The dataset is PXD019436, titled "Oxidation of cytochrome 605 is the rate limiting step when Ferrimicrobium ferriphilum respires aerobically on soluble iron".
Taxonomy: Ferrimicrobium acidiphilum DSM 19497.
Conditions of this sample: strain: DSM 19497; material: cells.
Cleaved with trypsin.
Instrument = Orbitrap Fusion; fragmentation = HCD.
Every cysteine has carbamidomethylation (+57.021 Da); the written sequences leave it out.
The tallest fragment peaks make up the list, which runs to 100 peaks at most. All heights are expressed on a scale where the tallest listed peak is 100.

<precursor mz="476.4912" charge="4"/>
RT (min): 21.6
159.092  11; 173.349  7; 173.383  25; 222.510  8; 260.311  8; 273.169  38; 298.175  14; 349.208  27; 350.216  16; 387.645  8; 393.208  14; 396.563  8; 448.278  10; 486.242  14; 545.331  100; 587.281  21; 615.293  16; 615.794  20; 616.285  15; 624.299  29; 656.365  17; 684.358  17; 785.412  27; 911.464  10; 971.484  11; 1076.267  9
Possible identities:
1. LRHNYTWSDGQPVTTK (firm, 99%)
Calculated monoisotopic mass: 1901.9384 Da | Explained intensity: 68% | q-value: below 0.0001 | Species: Ferrimicrobium acidiphilum | Neutral mass: 1901.936 Da | Stretches of unproven order: L1-Y5, S8-D9, T14-K16
Explained peaks:
y5	545.331
y5^2+	273.169
y3	349.208
b6	785.412
b9^2+	587.281
b10^2+	615.794
b5	684.358
y6-17	656.365
b7^2+	486.242
b6^2+	393.208
int(PVT)	298.175
immonium W	159.092
b7	971.484
y4	448.278